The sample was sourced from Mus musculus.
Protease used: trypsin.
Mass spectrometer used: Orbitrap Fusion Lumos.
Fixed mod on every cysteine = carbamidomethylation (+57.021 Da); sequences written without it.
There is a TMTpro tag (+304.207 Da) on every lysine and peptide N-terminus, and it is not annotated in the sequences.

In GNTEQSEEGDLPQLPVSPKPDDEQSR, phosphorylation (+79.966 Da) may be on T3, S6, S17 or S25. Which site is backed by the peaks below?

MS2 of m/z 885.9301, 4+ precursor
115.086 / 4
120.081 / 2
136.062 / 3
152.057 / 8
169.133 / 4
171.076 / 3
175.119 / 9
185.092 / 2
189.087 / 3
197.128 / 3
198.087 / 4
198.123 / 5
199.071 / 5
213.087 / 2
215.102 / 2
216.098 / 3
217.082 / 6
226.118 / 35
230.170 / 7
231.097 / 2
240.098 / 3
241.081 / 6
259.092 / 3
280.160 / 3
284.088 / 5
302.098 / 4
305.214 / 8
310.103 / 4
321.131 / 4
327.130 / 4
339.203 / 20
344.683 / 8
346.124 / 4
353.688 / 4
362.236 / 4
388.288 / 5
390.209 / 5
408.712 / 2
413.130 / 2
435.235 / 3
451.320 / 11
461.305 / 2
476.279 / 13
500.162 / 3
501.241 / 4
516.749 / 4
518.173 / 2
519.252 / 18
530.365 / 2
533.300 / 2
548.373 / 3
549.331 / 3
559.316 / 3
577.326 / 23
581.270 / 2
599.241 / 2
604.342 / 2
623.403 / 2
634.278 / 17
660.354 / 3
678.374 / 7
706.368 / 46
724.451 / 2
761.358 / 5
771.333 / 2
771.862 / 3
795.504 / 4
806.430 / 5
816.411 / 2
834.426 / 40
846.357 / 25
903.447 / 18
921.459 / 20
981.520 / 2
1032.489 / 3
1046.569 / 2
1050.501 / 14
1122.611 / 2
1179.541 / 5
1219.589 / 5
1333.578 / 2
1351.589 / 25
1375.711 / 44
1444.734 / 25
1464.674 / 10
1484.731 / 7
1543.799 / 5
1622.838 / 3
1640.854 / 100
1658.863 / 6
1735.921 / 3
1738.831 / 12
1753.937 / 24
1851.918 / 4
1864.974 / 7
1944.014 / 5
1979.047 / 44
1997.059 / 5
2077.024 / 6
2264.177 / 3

The peptide is GNTEQSEEGDLPQLPVS[+79.9663]PKPDDEQSR; the site is S17. The evidence from y4 at 519.252, y7 at 846.357 and y9 at 1375.711 fits S17 and not S25. Supporting ion data: b6 at 921.459, b7 at 1050.501 and b10 at 1351.589. Fit: S17, not S6. Compatible with b4 at 706.368, b5 at 834.426 and b10 at 1351.589: S17. Not compatible: T3.

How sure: 99%
Peak annotations: internal PV-CO at 169.133, y1 at 175.119, internal PD-CO at 185.092, internal SE-CO at 189.087, internal PV at 197.128, internal NT-H2O at 198.087, internal PQ-CO at 198.123, internal SE-H2O at 199.071, internal PD at 213.087, internal NT at 216.098, internal SE at 217.082, internal PQ at 226.118, internal TE at 231.097, internal EE-H2O at 241.081, internal EE at 259.092, internal EGD-H2O at 284.088, internal EGD at 302.098, cleaved tag at 305.214, internal LPQ at 339.203, internal SEE at 346.124, b1 at 362.236, y3 at 390.209, b2 at 476.279, y4-H2O at 501.241, y4 at 519.252, internal PK at 530.365, a3 at 549.331, b3-H2O at 559.316, b3 at 577.326, y5 at 634.278, a4 at 678.374, b4 at 706.368, y10++ at 771.862, a5 at 806.430, b5-H2O at 816.411, b5 at 834.426, y7 at 846.357, b6-H2O at 903.447, b6 at 921.459, b7-H2O at 1032.489, y16-H3PO4++ at 1046.569, b7 at 1050.501, b8 at 1179.541, b10-H2O at 1333.578, b10 at 1351.589, y9 at 1375.711, y10-H3PO4 at 1444.734, b11 at 1464.674, y11-H3PO4 at 1543.799, y12-H3PO4 at 1640.854, y12 at 1738.831, y13-H3PO4 at 1753.937, y13 at 1851.918, y15-H3PO4 at 1979.047, y15 at 2077.024, y18-H3PO4 at 2264.177